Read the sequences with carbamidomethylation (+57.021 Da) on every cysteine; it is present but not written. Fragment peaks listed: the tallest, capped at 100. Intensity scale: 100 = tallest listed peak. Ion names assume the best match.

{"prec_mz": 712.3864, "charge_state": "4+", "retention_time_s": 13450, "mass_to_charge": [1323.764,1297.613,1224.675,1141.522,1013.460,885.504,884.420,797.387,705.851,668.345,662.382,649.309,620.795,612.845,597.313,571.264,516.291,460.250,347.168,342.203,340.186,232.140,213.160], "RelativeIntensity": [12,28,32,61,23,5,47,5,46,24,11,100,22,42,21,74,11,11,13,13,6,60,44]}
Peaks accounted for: b2 213.160 | y2 232.140 | PLE internal 340.186 | b3 342.203 | y3 347.168 | y4 460.250 | y11++ 571.264 | y5 597.313 | b12++ 612.845 | y12++ 620.795 | y13++ 649.309 | b13++ 662.382 | y6 668.345 | y14++ 705.851 | y7 797.387 | y8 884.420 | b9 885.504 | y9 1013.460 | y11 1141.522 | b12 1224.675 | y13 1297.613
First choice: VIEASSGKLPLEVLLGVGAESEAHIDGR
Est. probability: 99%
Mods: none | Elemental formula: C124H208N34O42 | Bonds covered: 17 of 27 | Source protein: Protein CobW (cobW, Q88H57) | Protein positions: 214-241 | Species: Pseudomonas putida | Precursor neutral mass: 2845.516 Da | Order taken from the database: V1-I2, A4-L9, P10-E12, G18-A19, G27-R28

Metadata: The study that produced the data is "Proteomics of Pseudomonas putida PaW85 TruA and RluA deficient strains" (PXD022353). Organism: Pseudomonas putida KT2440. Conditions of this sample: strain: PaW85 (KT2440 isogenic); material: whole cells; genotype: wild type; medium: M9 glucose + casamino acids; time: mid-log phase. Proteins were cut into peptides with trypsin. For these measurements the instrument was LTQ Orbitrap XL.